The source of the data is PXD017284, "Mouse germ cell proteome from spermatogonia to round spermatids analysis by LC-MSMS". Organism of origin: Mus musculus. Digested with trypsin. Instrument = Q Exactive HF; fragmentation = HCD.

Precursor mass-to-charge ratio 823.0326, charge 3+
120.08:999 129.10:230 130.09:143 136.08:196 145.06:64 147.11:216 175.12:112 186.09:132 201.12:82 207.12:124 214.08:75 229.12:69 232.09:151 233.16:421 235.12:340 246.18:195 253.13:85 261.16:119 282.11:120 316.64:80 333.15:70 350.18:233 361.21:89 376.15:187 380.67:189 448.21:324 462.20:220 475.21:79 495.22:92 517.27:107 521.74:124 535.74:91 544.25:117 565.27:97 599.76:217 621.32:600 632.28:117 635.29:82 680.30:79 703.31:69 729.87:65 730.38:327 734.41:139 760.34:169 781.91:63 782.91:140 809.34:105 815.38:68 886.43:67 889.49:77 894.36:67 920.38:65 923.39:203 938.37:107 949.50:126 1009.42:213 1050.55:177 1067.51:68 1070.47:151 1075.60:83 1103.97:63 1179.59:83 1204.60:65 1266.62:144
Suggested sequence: FLPPGQDHAGYFQAEEDTNPHP
How sure: highly likely
Competing matches: none found
Formula: C111H151N29O36; Error: -4.7 ppm; Matched intensity: 33%; Bond coverage: 8 of 21; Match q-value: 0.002; Protein's organism: Mus musculus; Neutral mass: 2466.076 Da
Assignments:
immonium F	120.08
immonium Y	136.08
a2	233.16
y2-H2O	235.12
y2	253.13
b2	261.16
y3	350.18
internal PPGQD	495.22
y5	565.27
internal PPGQDH	632.28
y6	680.30
y7	809.34
y8-H2O	920.38
y8	938.37
y9	1009.42
y20++	1103.97